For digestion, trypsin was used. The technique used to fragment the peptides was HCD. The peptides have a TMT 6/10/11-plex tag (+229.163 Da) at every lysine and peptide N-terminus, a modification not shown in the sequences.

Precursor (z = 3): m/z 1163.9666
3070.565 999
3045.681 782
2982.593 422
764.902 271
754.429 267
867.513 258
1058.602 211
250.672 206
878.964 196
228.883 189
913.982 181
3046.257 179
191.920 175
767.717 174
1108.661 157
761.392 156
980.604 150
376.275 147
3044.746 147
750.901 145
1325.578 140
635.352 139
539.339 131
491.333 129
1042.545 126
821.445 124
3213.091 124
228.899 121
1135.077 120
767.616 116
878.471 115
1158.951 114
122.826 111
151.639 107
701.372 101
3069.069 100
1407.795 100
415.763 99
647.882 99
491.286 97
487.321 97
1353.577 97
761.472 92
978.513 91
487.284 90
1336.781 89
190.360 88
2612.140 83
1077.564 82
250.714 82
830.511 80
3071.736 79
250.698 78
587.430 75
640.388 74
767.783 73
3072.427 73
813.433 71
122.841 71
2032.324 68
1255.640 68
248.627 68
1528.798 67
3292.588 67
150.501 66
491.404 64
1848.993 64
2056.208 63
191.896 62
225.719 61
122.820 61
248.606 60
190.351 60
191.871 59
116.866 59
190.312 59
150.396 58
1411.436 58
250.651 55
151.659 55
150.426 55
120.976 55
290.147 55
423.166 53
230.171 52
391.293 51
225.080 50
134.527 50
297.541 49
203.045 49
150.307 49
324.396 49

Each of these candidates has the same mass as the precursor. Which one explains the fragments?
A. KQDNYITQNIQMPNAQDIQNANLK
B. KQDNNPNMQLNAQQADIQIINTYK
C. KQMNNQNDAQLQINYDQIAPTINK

Best fit: B
Series b and y, matched ions: 4 for A, 23 for B and 2 for C.

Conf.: 95%
Ions assigned: 230.171: tag ion, 376.275: y1, 415.763: b3++, 539.339: y2, 587.430: b1, 635.352: b7++, 640.388: y3, 754.429: y4, 764.902: b9++, 821.445: b10++, 830.511: b3, 867.513: y5, 878.471: b11++, 913.982: b12++, 980.604: y6, 1058.602: b5, 1077.564: b15++, 1108.661: y7, 1135.077: b16++, 1255.640: b18++, 1336.781: y9, 1407.795: y10, 1528.798: b9, 1848.993: y14